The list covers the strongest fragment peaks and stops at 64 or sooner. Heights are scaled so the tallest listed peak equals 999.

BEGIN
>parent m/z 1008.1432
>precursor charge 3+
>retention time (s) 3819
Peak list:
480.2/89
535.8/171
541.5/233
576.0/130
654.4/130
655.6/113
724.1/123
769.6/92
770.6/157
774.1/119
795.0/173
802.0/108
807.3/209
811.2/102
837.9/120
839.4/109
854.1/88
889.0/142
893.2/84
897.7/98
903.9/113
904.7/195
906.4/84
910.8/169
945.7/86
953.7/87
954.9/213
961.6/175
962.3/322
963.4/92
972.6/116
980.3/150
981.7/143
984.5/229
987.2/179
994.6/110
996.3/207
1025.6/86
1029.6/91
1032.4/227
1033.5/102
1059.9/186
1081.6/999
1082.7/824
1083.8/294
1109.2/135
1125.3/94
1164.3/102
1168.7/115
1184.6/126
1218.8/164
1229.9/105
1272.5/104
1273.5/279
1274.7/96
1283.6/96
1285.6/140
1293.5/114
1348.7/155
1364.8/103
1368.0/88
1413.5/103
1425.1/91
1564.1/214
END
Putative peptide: FFPSPAQEGAWESQ(deam)GSSFPSQDPVLGLR (55%) or FFPSPAQEGAWESQGSSFPSQDPVLGLR isolated at M+1 (10%) or FFPSPAQ(deam)EGAWESQGSSFPSQDPVLGLR (10%) or FFPSPAQEGAWESQGSSFPSQ(deam)DPVLGLR (5%)
Fragment ions for the first candidate: {"654.4": "y6", "769.6": "y7", "897.7": "y8", "1081.6": "y10", "541.5": "y10^2", "795.0": "y15^2", "996.3": "y18^2", "1364.8": "y26^2", "904.7": "b8", "961.6": "b9", "1218.8": "b11", "811.2": "b15^2", "1425.1": "b27^2", "1082.7": "y10 M+1"}

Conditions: The biological material was derived from Homo sapiens. Proteins were subjected to digestion with trypsin. Fragment spectra were generated by CID and measured on LTQ Orbitrap Velos. Fragment masses are of low resolution, good to about 0.5 m/z.